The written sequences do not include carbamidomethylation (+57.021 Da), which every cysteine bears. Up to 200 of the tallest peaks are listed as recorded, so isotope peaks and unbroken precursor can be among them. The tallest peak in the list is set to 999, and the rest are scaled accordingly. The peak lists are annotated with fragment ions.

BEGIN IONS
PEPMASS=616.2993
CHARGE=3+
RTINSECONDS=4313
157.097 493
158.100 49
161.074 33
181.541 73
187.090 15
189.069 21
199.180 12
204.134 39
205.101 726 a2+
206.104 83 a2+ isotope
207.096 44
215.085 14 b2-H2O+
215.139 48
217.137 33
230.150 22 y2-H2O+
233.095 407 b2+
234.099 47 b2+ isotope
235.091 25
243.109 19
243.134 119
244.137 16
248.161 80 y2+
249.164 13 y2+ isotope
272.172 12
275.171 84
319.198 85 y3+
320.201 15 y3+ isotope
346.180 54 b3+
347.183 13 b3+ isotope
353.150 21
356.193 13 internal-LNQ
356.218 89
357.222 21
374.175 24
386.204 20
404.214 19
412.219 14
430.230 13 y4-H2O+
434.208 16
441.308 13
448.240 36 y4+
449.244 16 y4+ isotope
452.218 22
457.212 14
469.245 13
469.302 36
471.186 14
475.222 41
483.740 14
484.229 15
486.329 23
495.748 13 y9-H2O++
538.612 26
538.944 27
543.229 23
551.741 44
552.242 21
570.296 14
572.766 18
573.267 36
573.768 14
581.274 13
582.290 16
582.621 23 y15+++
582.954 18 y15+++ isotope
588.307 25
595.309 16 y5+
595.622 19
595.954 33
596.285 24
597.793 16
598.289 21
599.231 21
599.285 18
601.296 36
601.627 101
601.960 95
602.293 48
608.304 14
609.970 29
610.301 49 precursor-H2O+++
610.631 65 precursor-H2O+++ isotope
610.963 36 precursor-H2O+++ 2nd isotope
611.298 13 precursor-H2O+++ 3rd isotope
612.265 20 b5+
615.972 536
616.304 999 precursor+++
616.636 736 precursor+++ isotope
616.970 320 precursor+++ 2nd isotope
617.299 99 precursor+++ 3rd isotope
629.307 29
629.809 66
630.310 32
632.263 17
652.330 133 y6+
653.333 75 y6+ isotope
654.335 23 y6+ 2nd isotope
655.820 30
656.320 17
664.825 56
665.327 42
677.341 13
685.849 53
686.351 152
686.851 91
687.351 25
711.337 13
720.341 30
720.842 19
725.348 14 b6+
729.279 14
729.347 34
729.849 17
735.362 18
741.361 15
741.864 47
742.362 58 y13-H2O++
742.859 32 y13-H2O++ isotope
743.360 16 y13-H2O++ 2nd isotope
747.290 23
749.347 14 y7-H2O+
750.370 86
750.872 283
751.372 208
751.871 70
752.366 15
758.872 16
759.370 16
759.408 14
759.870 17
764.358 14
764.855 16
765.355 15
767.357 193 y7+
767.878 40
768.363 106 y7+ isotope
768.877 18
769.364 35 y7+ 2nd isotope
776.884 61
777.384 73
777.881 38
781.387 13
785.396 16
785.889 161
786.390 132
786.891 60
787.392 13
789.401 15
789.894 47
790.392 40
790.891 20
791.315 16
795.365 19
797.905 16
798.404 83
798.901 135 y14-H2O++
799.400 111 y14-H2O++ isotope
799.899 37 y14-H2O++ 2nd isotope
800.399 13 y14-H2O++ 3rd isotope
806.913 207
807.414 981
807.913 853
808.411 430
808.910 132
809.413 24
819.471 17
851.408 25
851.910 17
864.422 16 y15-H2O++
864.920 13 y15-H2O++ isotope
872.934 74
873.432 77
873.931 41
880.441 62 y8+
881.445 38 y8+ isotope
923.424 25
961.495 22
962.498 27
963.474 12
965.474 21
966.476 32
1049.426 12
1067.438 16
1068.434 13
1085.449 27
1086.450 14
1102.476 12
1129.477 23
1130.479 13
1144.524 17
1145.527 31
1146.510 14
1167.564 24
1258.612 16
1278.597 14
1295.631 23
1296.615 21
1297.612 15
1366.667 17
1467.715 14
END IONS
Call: TMLELLNQLDGFEATK plus an aluminium ion in place of three protons (+23.958 Da), site not determined
ID confidence: very likely
From protein: 26S proteasome regulatory subunit 8 (PSMC5, P62195) | Residues: 272-287 | Organism: Homo sapiens

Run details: Taxon: Homo sapiens. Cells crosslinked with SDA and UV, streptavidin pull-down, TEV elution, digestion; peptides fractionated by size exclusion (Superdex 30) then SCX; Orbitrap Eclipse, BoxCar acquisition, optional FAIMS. Digestion of the proteins employed trypsin. Data acquired on Orbitrap Eclipse.